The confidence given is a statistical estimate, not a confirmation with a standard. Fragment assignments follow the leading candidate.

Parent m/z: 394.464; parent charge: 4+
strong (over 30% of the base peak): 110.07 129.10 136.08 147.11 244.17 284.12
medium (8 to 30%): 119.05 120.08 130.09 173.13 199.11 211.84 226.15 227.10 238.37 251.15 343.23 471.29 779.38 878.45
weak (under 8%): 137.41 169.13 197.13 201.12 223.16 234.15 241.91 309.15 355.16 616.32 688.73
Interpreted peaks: y1 +K = 147.11, y2 +P = 244.17, y3 +V = 343.23, y5 +GA = 471.29, b6 = 779.38, b7 +V = 878.45, y1-H2O = 129.10, y1-NH3 = 130.09, y2-H2O = 226.15, int VP-CO = 169.13, int VP = 197.13, int PE-CO = 199.11, int IH-CO = 223.16, int PE = 227.10, int IH = 251.15, int PEG = 284.12, int PEGA = 355.16, imm. H = 110.07, imm. Y = 136.08
Assignment: YDIHIHVPEGAVPK [90%]
Calculated mass: 1573.8253 Da; Explained intensity: 82%; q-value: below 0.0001; Source protein: Lon protease 1 (lon1, P37945); Position in protein: 660-673; Species: Bacillus subtilis; Measured neutral mass: 1573.827 Da

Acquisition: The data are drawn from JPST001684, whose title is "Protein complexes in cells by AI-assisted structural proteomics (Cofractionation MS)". This one is from Bacillus subtilis subsp. subtilis str. 168. Sample details: strain: 168. Digestion was done with trypsin. Instrument for these spectra: Q Exactive.